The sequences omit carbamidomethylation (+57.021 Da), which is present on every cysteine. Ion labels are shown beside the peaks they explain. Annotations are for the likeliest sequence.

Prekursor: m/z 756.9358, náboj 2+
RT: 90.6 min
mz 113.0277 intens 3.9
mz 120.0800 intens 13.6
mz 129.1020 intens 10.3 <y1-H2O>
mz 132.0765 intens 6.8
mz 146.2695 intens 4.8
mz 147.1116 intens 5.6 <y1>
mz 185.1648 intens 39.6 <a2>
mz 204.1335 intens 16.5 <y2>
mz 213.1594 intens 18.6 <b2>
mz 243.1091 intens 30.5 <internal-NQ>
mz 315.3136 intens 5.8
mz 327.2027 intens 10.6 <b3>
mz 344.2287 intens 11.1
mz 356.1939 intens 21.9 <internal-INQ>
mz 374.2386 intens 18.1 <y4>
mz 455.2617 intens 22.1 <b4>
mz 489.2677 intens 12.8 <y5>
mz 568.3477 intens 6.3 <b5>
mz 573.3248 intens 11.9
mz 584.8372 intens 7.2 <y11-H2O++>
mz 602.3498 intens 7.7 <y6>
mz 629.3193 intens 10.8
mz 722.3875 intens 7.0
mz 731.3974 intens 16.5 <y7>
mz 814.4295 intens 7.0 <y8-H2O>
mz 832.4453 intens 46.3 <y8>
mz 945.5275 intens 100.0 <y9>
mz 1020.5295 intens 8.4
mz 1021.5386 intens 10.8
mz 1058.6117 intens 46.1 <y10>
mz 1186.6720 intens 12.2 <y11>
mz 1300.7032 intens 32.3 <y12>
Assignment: VINQILTEIDGIGK
How sure: confident
Precursor mass error: +0.8 ppm; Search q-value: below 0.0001; Protein: Cell division protein CDC48AP (CDC48AP, A0A125YJG8); Residues: 851-864; Organism: Toxoplasma gondii; Precursor neutral mass: 1511.857 Da; Residues the ladder does not order: V1-I2, G11-I12

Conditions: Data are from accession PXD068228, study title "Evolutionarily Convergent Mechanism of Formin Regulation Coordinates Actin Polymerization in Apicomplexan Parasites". The material is from Toxoplasma gondii ME49. The sample: strain: ME49; extract: in-gel tryptic digest. Cleaved with trypsin. The instrument was Orbitrap Eclipse.